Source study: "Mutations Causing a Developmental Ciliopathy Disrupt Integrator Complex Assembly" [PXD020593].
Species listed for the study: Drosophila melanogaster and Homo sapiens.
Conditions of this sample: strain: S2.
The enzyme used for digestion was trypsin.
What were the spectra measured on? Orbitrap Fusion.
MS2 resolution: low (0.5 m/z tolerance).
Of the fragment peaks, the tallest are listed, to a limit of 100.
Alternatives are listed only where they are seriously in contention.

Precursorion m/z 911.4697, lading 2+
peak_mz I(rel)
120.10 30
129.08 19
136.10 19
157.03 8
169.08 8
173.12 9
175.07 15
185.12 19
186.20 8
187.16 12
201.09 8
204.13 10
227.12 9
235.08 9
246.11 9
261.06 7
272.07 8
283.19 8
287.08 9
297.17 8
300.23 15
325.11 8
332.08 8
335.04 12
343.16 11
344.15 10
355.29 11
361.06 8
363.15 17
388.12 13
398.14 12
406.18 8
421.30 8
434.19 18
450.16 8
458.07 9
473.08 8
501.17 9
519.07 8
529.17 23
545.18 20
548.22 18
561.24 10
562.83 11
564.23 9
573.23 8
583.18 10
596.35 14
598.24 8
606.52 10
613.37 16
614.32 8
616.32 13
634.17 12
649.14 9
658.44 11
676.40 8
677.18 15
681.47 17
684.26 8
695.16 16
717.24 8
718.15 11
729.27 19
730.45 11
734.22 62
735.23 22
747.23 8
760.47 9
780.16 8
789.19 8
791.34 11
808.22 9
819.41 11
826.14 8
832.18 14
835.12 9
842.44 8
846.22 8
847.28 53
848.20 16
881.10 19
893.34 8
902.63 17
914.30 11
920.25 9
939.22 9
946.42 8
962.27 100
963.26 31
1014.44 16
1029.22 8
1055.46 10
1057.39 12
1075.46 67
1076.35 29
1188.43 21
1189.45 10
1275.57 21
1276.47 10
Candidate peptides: {"LATGGFSLIDLGENASTR": "near certain, 99%"}
Modifications: none
Calculated mass: 1820.9268 Da
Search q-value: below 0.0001
Source protein: non-specific serine/threonine protein kinase (Dmel\CG1227, Q9VI84)
Neutral mass: 1820.925 Da
Order not fixed by the main ion series: L1-A2, T3-G4, G5-F6, S16-T17
Fragment assignments:
962.27 → y9
1075.46 → y10
734.22 → y7
847.28 → y8
963.26 → y9 13C
120.10 → Imm-F
1076.35 → y10 13C
529.17 → b6-H2O
735.23 → y7 13C
1275.57 → y12
1188.43 → y11
729.27 → b8-H2O
185.12 → b2
548.22 → y5
434.19 → y4
902.63 → prec-H2O^2
363.15 → y3
848.20 → y8 13C
677.18 → y6
175.07 → y1
616.32 → b7-H2O
634.17 → b7
819.41 → y16^2
343.16 → b4
730.45 → b8-H2O 13C
1276.47 → y12 13C
1189.45 → y11 13C
157.03 → a2 or y1-H2O
717.24 → y7-NH3
325.11 → b4-H2O
842.44 → b9-H2O
747.23 → b8